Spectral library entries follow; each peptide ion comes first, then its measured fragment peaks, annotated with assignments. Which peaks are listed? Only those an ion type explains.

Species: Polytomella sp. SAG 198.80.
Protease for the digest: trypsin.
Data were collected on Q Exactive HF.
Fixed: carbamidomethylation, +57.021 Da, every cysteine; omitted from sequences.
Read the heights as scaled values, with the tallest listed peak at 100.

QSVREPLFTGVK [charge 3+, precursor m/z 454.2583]
[102.06, 3] <immonium E>|[120.08, 43] <immonium F>|[129.10, 10] <y(1)-H2O>|[130.09, 7] <y(1)-NH3>|[147.11, 10] <y(1)>|[211.14, 3] <PL internal>|[231.11, 3] <FT-H2O internal>|[246.18, 3] <y(2)>
[249.12, 46] <FT internal>|[288.13, 8] <FTG-H2O internal>|[291.65, 4] <b(5)-H2O++>|[303.20, 9] <y(3)>|[306.15, 3] <FTG internal>|[340.18, 6] <b(6)-H2O++>|[386.24, 2] <y(4)-H2O>|[396.72, 14] <b(7)-H2O++>
[404.25, 21] <y(4)>|[448.25, 4] <precursor-H2O+++>|[448.59, 5] <precursor-H2O+++ M+1>|[470.25, 5] <b(8)-H2O++>|[520.78, 5] <b(9)-H2O++>|[533.31, 7] <y(5)-H2O>|[549.29, 29] <b(10)-H2O++>|[551.32, 47] <y(5)>
[573.34, 9] <y(10)++>|[583.28, 100] <b(5)-NH3>|[616.86, 8] <y(11)++>|[664.40, 9] <y(6)>|[680.33, 27] <b(6)-NH3>|[793.42, 52] <b(7)-NH3>|[1097.57, 41] <b(10)-H2O>
Estimated confidence: high, 99%

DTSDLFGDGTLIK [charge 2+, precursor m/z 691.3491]
[120.08, 5] <immonium F>|[129.10, 4] <y(1)-H2O>|[147.11, 4] <y(1)>|[189.09, 9] <a(2)>|[199.07, 5] <b(2)-H2O>|[217.08, 12] <b(2)>|[260.20, 5] <y(2)>|[286.10, 7] <b(3)-H2O>
[373.28, 4] <y(3)>|[401.13, 10] <b(4)-H2O>|[419.14, 15] <b(4)>|[514.22, 4] <b(5)-H2O>|[531.35, 22] <y(5)>|[646.38, 6] <y(6)>|[703.40, 71] <y(7)>|[832.45, 7] <y(8)-H2O>
[850.47, 100] <y(8)>|[963.55, 23] <y(9)>|[1078.57, 26] <y(10)>|[1165.61, 26] <y(11)>
Estimated confidence: high, 99%

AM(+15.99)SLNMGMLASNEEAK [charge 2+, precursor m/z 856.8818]
[129.10, 6] <y(1)-H2O>|[147.11, 4] <y(1)>|[218.15, 4] <y(2)>|[219.08, 8] <b(2)>|[288.10, 11] <b(3)-H2O>|[306.11, 11] <b(3)>|[315.17, 4] <SLN internal>|[329.18, 4] <y(3)-H2O>
[373.19, 5] <GMLA internal>|[401.19, 7] <b(4)-H2O>|[458.22, 6] <y(4)-H2O>|[516.21, 9] <b(5)-NH3>|[590.28, 7] <y(5)>|[660.28, 8] <y(6)-NH3>|[677.31, 48] <y(6)>|[748.34, 37] <y(7)>
[861.42, 42] <y(8)>|[992.47, 44] <y(9)>|[1049.49, 100] <y(10)>|[1294.57, 76] <y(12)>
Estimated confidence: high, 99%